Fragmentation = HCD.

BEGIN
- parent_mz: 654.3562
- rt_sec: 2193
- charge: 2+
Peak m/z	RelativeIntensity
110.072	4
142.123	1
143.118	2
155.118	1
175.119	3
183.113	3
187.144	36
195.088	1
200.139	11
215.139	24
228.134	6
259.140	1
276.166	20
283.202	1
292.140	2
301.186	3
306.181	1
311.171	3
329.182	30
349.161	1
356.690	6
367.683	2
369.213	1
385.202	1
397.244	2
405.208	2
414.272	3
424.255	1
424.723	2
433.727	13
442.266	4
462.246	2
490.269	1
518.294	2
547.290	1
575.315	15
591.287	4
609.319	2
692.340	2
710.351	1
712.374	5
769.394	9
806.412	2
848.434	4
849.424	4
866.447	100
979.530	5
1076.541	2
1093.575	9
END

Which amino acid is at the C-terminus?
Arginine, i.e. R.

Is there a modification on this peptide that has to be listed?
No reportable modification.

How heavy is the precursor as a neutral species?
M = (m/z − 1.00728) × 2 = 1306.698 Da.

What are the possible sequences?
#1 TLNLPGHGLETR - 99%

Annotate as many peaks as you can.
175.119 = y1; 276.166 = y2; 405.208 = y3; 518.294 = y4; 575.315 = y5; 712.374 = y6; 356.690 = y6^2; 769.394 = y7; 385.202 = y7^2; 866.447 = y8; 433.727 = y8^2; 979.530 = y9; 490.269 = y9^2; 1093.575 = y10; 547.290 = y10^2; 215.139 = b2; 329.182 = b3; 442.266 = b4; 259.140 = y2-NH3; 848.434 = y8-H2O; 849.424 = y8-NH3; 424.723 = y8-H2O^2; 1076.541 = y10-NH3; 311.171 = b3-H2O; 424.255 = b4-H2O; 187.144 = a2; 301.186 = a3; 414.272 = a4; 195.088 = internal-GH; 200.139 = internal-LN-CO; 228.134 = internal-LN; 292.140 = internal-PGH; 349.161 = internal-PGHG; 462.246 = internal-PGHGL; 591.287 = internal-PGHGLE; 110.072 = H immonium

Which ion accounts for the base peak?
The peak at m/z 866.447 comes from y8, that is, the last 8 residues (PGHGLETR), charge 1+.

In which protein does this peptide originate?
Kallistatin (SERPINA4, P29622), residues 127 to 138.